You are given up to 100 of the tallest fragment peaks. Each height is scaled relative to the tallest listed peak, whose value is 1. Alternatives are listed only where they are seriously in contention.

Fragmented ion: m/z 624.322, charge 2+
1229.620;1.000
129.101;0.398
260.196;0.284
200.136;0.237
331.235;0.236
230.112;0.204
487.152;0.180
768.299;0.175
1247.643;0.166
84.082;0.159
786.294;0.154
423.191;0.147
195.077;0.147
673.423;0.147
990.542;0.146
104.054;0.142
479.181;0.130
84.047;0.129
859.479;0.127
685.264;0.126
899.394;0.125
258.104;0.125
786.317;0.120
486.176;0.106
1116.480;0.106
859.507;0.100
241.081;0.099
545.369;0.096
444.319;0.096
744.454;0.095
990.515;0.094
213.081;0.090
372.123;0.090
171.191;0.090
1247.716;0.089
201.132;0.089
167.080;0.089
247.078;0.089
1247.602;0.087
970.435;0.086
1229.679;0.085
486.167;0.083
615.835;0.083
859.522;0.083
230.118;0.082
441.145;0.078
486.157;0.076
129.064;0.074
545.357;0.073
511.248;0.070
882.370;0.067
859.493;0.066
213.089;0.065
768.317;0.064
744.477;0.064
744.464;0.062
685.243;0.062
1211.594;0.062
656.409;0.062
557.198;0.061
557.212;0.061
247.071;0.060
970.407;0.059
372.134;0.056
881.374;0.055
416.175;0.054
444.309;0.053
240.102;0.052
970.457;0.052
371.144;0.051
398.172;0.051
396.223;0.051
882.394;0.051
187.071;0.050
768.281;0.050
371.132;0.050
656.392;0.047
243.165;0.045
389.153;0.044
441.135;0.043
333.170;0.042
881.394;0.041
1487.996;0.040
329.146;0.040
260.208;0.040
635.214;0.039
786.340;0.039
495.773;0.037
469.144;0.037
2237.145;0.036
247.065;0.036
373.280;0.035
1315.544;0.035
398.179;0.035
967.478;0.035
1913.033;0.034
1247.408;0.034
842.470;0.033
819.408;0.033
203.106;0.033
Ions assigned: 260.196 (y2), 331.235 (y3), 444.319 (y4), 545.369 (y5), 673.423 (y6), 744.464 (y7), 859.493 (y8), 990.542 (y9), 495.773 (y9^2), 258.104 (b2), 389.153 (b3), 656.392 (y6-17), 842.470 (y8-17), 240.102 (b2-18), 241.081 (b2-17), 371.144 (b3-18), 372.123 (b3-17), 486.167 (b4-18), 487.152 (b4-17), 557.198 (b5-18), 685.264 (b6-18), 786.317 (b7-18), 899.394 (b8-18), 970.435 (b9-18), 230.112 (a2), 84.082 (imm(K-17)), 104.054 (imm(M))
Match: QEMDAQTIAKL
Confidence: very strong
Not ruled out: -
Elemental formula: C52H90N14O19S; Calculated monoisotopic mass: 1246.6227 Da; Intensity explained: 31%; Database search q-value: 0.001; Observed mass: 1246.629 Da; Order not fixed by the main ion series: Q1-E2, K10-L11

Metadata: Sample source (organism): Homo sapiens. Non-denaturing cell lysis, MHC class I immunoaffinity purification with pan-HLA class I antibody W6/32, acid elution of peptides, fractionation into 9 peptide pools per line; DDA on a SCIEX TripleTOF 5600+. The sample: strain: LCL 721.220; material: B-lymphoblast cell line; genotype: HLA-B*44:02 with tapasin; extract: MHC class I immunoaffinity purified peptides, acid eluted; fraction: 6. Digestion enzyme: none used. Analysis was carried out on TripleTOF 5600.